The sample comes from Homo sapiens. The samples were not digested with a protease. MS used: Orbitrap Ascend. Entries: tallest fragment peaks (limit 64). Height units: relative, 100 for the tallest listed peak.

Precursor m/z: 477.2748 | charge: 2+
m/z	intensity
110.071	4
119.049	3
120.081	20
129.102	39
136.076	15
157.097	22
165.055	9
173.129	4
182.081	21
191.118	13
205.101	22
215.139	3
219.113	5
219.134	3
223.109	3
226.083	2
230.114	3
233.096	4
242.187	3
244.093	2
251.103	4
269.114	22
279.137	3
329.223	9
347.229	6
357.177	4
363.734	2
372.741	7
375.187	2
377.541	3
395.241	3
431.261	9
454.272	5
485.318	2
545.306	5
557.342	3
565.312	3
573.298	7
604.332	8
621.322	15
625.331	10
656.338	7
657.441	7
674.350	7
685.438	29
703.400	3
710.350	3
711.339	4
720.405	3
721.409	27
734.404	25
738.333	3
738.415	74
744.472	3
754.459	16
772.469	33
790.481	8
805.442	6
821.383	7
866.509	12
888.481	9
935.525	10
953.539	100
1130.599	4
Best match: SKLRSLSY [secure, 99%]
PTMs: none | Precursor mass error: +0.9 ppm | Matched intensity: 48% | Backbone bonds with an ion: 6 of 7 | Protein: Engulfment and cell motility protein 2 (ELMO2, Q96JJ3) | Location: 497-504 | Organism: Homo sapiens | Precursor neutral mass: 952.535 Da
Fragment ions: immonium Y = 136.076; y1 = 182.081; y2-H2O = 251.103; y2 = 269.114; b4 = 485.318; y5 = 625.331; a6 = 657.441; b6 = 685.438; y6-H2O = 720.405; y6 = 738.415; a7 = 744.472; b7-H2O = 754.459; b7 = 772.469; y7 = 866.509; precursor = 953.539